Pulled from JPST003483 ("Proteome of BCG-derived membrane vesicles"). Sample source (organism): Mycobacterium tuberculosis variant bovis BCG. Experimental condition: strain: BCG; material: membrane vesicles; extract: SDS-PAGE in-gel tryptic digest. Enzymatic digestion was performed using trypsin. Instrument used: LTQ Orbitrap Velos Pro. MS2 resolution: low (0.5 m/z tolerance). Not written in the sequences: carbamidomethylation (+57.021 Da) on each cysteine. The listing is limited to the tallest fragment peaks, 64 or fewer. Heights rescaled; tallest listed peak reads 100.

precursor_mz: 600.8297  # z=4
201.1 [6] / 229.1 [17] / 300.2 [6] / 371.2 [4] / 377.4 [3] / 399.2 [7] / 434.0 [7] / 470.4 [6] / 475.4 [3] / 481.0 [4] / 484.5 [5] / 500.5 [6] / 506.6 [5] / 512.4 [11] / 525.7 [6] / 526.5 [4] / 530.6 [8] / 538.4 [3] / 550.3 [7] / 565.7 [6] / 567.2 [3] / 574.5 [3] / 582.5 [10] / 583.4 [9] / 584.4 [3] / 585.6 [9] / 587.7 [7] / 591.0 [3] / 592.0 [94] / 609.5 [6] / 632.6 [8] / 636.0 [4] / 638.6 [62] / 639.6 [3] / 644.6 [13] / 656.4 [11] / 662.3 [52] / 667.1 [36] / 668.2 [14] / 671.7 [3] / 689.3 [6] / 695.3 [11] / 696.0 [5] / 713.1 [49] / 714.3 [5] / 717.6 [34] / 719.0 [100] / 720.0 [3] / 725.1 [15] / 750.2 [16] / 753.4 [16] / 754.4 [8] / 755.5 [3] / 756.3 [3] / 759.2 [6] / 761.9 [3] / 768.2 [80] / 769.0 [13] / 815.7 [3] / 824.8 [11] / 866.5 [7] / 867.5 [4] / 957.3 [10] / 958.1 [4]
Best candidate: VEAVAPWLTTDSAVYPAIVNKR (confidence 0.99)
Chemical formula: C110H174N28O32; Calculated mass: 2399.2849 Da; Precursor mass error: +2.0 ppm; Bonds covered: 10 of 21; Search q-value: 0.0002
Ions assigned: 530.6 y9++, 609.5 y11++, 667.1 y12++, 717.6 y13++, 768.2 y14++, 512.4 y14+++, 824.8 y15++, 644.6 y17+++, 725.1 y20+++, 229.1 b2, 300.2 b3, 470.4 b5, 567.2 b6, 753.4 b7, 866.5 b8, 592.0 b11++, 201.1 a2, 662.3 b13-H2O++ or y18-H2O+++, 754.4 b7 M+1, 867.5 b8 M+1